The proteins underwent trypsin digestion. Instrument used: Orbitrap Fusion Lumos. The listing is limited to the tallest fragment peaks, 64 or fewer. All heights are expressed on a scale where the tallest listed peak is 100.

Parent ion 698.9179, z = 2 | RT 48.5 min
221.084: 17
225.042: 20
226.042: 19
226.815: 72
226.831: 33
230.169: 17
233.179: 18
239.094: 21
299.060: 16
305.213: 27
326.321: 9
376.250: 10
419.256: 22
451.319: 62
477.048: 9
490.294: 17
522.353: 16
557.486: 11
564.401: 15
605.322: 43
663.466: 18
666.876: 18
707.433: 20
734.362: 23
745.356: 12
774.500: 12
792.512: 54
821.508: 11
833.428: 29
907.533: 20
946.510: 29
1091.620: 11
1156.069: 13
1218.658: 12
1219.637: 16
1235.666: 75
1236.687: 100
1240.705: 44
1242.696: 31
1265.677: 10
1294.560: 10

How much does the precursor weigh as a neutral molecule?
1395.821 Da, found by subtracting 1.00728 from the m/z and multiplying the difference by 2.

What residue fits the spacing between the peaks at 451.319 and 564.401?
Subtraction gives 113.082, which matches the residue mass of leucine or isoleucine (L/I) (113.084).

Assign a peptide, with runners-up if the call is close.
[TMTpro]-NAN[Deamidated]EVLK[TMTpro]
Estimated confidence: 99%

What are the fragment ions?
305.213: cleaved tag
419.256: b1
451.319: y1
490.294: b2
564.401: y2
605.322: b3
663.466: y3
734.362: b4
774.500: y4-H2O
792.512: y4
833.428: b5
907.533: y5
946.510: b6

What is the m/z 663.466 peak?
That peak, m/z 663.466, is y3: the last 3 residues (VLK), charge 1+.

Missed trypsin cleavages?
None.

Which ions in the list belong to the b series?
b1, b2, b3, b4, b5 and b6.

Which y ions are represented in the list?
y1, y2, y3, y4 and y5.